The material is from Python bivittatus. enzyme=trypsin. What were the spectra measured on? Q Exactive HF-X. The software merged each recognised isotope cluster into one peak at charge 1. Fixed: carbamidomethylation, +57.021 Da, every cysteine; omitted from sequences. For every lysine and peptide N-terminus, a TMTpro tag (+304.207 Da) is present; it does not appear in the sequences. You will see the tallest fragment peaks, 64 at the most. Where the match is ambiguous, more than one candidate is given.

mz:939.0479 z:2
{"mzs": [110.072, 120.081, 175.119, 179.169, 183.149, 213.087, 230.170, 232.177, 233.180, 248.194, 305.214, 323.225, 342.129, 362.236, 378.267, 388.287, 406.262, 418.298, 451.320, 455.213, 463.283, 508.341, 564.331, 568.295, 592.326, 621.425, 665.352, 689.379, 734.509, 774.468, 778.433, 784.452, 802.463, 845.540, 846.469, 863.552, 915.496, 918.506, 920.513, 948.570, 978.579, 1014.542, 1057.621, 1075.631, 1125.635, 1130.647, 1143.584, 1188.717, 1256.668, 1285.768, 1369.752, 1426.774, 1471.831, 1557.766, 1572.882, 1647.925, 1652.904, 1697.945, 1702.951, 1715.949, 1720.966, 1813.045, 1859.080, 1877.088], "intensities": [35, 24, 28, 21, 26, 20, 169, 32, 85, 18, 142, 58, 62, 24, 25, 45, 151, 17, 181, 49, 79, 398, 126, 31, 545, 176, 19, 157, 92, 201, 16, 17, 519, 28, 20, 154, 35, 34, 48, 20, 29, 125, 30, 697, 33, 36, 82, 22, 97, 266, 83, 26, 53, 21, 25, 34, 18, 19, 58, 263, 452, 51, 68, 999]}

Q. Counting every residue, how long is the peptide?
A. Residue count: 12.

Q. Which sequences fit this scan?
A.
  TGEPIPDELLGK (99%)

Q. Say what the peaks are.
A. 451.320 y1 +K | 508.341 y2 +G | 621.425 y3 +L | 734.509 y4 +L | 863.552 y5 +E | 978.579 y6 +D | 1075.631 y7 +P | 1188.717 y8 +I | 1285.768 y9 +P | 1471.831 y11 +GE | 406.262 b1 +T | 463.283 b2 +G | 592.326 b3 +E | 689.379 b4 +P | 802.463 b5 +I | 1014.542 b7 +PD | 1143.584 b8 +E | 1256.668 b9 +L | 1369.752 b10 +L | 1426.774 b11 +G | 845.540 y5-H2O | 1057.621 y7-H2O | 784.452 b5-H2O | 378.267 a1 | 564.331 a3 | 774.468 a5 | 1877.088 prec | 213.087 internal PD | 342.129 internal PDE | 455.213 internal IPDE | 568.295 internal PDELL | 665.352 internal PIPDEL | 305.214 cleaved tag

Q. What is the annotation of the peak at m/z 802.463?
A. Ion b5 is the peak at m/z 802.463: the first 5 residues (TGEPI), charge 1+.